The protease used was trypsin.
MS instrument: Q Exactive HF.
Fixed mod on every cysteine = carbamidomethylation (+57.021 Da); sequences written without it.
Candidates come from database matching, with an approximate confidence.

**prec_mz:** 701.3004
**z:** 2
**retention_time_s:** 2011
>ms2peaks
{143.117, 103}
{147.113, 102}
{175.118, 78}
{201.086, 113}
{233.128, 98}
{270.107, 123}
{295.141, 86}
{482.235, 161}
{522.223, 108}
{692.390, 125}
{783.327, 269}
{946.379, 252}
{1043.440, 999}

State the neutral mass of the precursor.
1400.586 Da, found by subtracting 1.00728 from the m/z and multiplying the difference by 2.

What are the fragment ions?
175.12 -> y1 +R, 482.24 -> y4 +GSY, 783.33 -> y7 +GED, 946.38 -> y8 +Y, 1043.44 -> y9 +P, 522.22 -> y9^2, 201.09 -> b2 +EA, 270.11 -> b3-H2O

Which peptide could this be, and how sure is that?
EASAPYGEDGSYR
Est. probability: 0.99